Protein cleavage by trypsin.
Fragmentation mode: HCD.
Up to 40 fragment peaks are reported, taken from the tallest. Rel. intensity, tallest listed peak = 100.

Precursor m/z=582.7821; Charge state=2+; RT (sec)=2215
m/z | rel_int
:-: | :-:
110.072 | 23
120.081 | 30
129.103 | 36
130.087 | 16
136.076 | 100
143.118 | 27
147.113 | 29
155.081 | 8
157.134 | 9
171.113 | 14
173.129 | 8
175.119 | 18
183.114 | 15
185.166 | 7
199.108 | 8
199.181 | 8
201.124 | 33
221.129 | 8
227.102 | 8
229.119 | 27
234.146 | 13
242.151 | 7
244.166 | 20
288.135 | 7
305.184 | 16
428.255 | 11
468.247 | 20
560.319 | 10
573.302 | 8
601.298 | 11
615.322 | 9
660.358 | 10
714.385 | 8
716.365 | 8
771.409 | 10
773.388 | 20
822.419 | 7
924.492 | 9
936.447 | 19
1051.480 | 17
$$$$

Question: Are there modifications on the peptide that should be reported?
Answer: No, nothing to report.

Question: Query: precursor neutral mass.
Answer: By the relation M = (m/z − 1.00728) × 2, M is 1163.550 Da.

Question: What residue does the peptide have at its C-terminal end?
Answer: K, that is, lysine.

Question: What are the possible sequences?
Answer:
1. IDYGTFYASK (confidence 99%)

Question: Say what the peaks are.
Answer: [(120.081, "imm(F)"), (129.103, "y1-18"), (130.087, "y1-17"), (136.076, "imm(Y)"), (147.113, "y1"), (201.124, "a2"), (229.119, "b2"), (234.146, "y2"), (305.184, "y3"), (468.247, "y4"), (615.322, "y5"), (716.365, "y6"), (773.388, "y7"), (936.447, "y8"), (1051.480, "y9")]

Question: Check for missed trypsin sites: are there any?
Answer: None.

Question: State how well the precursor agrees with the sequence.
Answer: Error -0.2 ppm vs. calculated m/z 582.7822.

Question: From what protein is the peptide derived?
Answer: Fructan 1-exohydrolase w1 (1-FEHw1, Q84PN8), residues 321 to 330 (not unique: other genes encoding it, 9).